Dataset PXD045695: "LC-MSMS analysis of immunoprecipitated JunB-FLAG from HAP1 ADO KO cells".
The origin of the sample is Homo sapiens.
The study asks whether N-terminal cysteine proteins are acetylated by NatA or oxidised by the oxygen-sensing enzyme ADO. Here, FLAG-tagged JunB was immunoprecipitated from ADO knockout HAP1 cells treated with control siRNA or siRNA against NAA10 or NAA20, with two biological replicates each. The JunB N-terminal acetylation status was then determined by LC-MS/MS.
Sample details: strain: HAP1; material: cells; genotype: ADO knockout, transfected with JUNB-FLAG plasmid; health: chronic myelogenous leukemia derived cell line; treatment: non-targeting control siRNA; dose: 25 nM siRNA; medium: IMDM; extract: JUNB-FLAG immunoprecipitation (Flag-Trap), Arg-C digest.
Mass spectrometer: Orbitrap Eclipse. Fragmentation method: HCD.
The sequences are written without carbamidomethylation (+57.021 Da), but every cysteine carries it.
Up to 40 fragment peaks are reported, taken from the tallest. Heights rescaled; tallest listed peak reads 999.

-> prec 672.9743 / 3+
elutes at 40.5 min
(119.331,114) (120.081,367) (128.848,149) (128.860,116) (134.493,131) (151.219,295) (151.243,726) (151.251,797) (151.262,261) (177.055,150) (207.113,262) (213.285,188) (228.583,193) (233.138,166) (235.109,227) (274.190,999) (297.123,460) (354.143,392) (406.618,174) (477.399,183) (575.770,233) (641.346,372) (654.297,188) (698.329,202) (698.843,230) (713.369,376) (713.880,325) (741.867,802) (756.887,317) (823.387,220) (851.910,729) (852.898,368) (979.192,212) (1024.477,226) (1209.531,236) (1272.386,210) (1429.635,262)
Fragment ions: 274.190 = y2, 698.329 = y12^2, 741.867 = y13^2, 823.387 = y14^2, 851.910 = y15^2, 297.123 = b3-18, 354.143 = b4-18, 575.770 = b11-18^2, 120.081 = Imm-F
Possible identities:
1. EGQGYSFVSRGEMEADVR 90%
Monoisotopic mass: 2015.9007 Da
Precursor mass error: +0.2 ppm
Backbone bonds with an ion: 5 of 17
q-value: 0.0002
Measured neutral mass: 2015.901 Da
Residues the ladder does not order: E1-Q3, F7-D16, V17-R18